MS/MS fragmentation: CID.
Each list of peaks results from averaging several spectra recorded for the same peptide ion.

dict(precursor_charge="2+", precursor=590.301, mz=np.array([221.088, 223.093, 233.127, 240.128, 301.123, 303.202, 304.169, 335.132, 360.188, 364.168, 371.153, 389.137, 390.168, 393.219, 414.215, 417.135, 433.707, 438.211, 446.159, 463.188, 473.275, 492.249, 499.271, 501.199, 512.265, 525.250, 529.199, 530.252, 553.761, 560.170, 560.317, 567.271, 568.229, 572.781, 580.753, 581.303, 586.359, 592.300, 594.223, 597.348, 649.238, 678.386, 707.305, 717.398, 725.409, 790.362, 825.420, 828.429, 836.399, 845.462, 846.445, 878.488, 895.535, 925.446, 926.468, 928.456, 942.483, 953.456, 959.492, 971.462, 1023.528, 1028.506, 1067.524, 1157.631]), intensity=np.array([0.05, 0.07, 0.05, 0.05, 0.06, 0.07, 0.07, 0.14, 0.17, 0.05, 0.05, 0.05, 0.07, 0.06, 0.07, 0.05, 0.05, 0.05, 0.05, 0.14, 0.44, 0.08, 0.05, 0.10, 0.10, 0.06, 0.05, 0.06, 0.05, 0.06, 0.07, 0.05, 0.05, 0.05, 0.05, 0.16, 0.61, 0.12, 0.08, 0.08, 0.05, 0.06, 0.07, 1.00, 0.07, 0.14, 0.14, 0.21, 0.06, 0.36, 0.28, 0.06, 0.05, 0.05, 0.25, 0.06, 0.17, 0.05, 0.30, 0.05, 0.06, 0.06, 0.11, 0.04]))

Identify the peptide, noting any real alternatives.
GYNQMLLNAR, probability 0.99

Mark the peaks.
360.19 y3, 473.28 y4, 586.36 y5, 717.40 y6, 845.46 y7, 959.49 y8, 221.09 b2, 335.13 b3, 463.19 b4, 594.22 b5, 707.31 b6, 828.43 y7-17, 942.48 y8-17, 446.16 b4-17

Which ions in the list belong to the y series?
y3, y4, y5, y6, y7 and y8.

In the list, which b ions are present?
b2, b3, b4, b5 and b6.

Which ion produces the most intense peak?
At m/z 717.398: y6, corresponding to the last 6 residues (MLLNAR), charge 1+.

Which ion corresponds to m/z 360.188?
m/z 360.188 is labelled y3, which refers to the last 3 residues (NAR), charge 1+.